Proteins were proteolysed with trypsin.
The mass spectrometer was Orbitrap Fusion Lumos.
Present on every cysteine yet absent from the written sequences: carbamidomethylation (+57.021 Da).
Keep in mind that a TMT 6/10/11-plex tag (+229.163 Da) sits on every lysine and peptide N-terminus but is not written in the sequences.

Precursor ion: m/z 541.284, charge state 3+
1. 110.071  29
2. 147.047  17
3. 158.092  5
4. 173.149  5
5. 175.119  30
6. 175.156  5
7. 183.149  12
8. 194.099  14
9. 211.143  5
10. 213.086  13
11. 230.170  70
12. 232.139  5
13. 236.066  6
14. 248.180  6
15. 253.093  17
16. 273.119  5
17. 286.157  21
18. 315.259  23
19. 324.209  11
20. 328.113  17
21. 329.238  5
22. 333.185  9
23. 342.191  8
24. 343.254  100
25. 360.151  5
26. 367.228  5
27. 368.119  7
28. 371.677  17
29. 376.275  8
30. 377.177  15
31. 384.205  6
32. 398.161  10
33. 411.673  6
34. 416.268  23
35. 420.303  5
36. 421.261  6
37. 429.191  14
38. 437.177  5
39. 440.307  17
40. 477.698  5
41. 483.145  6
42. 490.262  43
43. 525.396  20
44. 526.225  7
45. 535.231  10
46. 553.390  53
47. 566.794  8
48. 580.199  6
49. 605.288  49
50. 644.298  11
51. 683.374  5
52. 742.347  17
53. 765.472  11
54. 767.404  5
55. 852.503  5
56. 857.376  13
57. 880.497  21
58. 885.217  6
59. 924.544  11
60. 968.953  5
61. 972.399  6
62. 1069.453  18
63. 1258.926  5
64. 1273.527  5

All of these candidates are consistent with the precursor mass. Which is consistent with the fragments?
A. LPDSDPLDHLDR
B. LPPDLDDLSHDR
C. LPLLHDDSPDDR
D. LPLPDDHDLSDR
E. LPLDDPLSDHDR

Option D: LPLPDDHDLSDR.

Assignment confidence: 99%
Ions assigned:
imm. H: 110.07
y1-NH3: 158.09
y1: 175.12
PL-CO internal: 183.15
PL internal: 211.14
PD internal: 213.09
whole tag: 230.17
DH internal: 253.09
y2-NH3: 273.12
a1: 315.26
PDD internal: 328.11
b1: 343.25
y3-NH3: 360.15
DDH internal: 368.12
y6++: 371.68
y3: 377.18
y7++: 429.19
b2: 440.31
y8-H2O++: 477.70
DDHD internal: 483.15
y4: 490.26
a3: 525.40
y9-H2O++: 526.23
y9++: 535.23
b3: 553.39
b8++: 566.79
PDDHD internal: 580.20
y5: 605.29
y6: 742.35
b5: 765.47
a6: 852.50
y7: 857.38
b6: 880.50
y8: 972.40
y9: 1069.45